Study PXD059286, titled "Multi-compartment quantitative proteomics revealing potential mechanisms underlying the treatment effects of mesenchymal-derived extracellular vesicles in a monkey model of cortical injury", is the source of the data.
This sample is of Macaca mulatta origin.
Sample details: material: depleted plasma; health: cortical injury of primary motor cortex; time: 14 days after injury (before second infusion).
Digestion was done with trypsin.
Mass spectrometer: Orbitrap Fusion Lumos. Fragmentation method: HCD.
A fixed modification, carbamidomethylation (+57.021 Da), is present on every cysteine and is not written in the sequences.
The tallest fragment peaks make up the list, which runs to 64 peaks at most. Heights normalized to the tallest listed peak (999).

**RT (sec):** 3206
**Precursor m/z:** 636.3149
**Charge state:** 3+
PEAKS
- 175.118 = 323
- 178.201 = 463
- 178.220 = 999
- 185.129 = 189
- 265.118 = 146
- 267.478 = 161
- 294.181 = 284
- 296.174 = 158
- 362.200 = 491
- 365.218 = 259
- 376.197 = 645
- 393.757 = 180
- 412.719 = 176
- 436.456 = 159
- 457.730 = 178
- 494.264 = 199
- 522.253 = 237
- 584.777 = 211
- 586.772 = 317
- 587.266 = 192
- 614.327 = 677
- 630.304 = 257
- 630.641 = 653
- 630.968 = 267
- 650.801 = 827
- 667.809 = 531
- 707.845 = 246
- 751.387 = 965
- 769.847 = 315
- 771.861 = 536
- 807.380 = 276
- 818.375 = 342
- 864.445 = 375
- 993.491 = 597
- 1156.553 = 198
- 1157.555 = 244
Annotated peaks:
294.18  y2
365.22  y3
376.20  b6++
457.73  b7++
494.26  y4
522.25  b8++
586.77  b9++
614.33  b5
630.64  p-NH3+++
650.80  b10++
751.39  b6
771.86  b12++
807.38  b13++
864.45  y7
993.49  y8
1156.55  y9
1157.56  y9 M+1
Ranked matches:
1. NLRTEHYEEQIEAFK (confidence 99%)
Calculated monoisotopic mass: 1905.9221 Da; Mass error: +0.4 ppm; Bond coverage: 9 of 14; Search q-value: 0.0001; Protein match: Complement component C9 (C9, F7GRY2); Location: 211-225; Measured neutral mass: 1905.923 Da; Order taken from the database: N1-E5, F14-K15